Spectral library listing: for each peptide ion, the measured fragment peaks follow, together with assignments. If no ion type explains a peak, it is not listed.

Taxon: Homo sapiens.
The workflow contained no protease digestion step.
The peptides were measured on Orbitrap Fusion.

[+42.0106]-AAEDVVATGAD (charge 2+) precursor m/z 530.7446
(84.045) 11.56 "imm(E-H2O)";
(88.040) 13.49 "imm(D)";
(101.072) 13.98 "int. GA-CO";
(102.056) 15.13 "imm(E)";
(114.056) 18.30 "b1+";
(129.067) 27.56 "int. GA";
(134.046) 77.36 "y1+";
(159.078) 12.78 "int. TG";
(173.094) 15.40 "int. AT";
(185.094) 61.78 "b2+";
(201.089) 38.28 "int. AE";
(205.084) 33.66 "y2+";
(215.104) 12.63 "int. DV";
(230.116) 18.44 "int. ATG";
(245.080) 14.65 "int. ED";
(262.106) 24.08 "y3+";
(301.154) 16.49 "int. ATGA";
(314.139) 31.73 "b3+";
(316.118) 92.72 "int. AED";
(363.156) 44.83 "y4+";
(415.188) 24.82 "int. AEDV";
(429.167) 83.78 "b4+";
(434.193) 36.14 "y5+";
(500.241) 10.92 "a5+";
(528.236) 100.00 "b5+";
(533.264) 23.53 "y6+";
(614.322) 13.07 "y7-H2O+";
(627.307) 76.50 "b6+";
(632.330) 10.72 "y7+";
(698.343) 54.68 "b7+";
(747.360) 21.97 "y8+";
(799.394) 21.25 "b8+";
(838.404) 73.99 "b9-H2O+";
(856.412) 10.41 "b9+";
(876.404) 13.06 "y9+"
Confidence: firm, 99%

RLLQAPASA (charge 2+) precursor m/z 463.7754
(84.044) 6.22 "imm(Q-NH3)";
(86.096) 12.22 "imm(L/I)";
(141.102) 7.19 "int. AP-CO";
(159.077) 6.57 "y2-H2O+";
(169.097) 10.56 "int. AP";
(177.087) 33.50 "y2+";
(200.103) 3.18 "int. QA";
(238.119) 3.28 "int. PAS-H2O";
(253.166) 3.73 "b2-NH3+";
(256.130) 6.99 "int. PAS";
(291.690) 3.74 "b5++";
(327.167) 8.34 "y4-H2O+";
(345.177) 23.49 "y4+";
(355.281) 2.86 "a3+";
(383.277) 10.51 "b3+";
(416.215) 7.54 "y5+";
(483.341) 6.67 "a4+";
(494.310) 4.94 "b4-NH3+";
(511.336) 36.40 "b4+";
(554.379) 48.54 "a5+";
(565.346) 4.54 "b5-NH3+";
(582.373) 100.00 "b5+";
(679.425) 13.23 "b6+";
(722.467) 37.72 "a7+";
(750.462) 98.68 "b7+";
(809.500) 3.36 "a8+";
(819.482) 9.52 "b8-H2O+";
(837.495) 40.14 "b8+";
(926.543) 24.98 "prec+"
Confidence: firm, 99%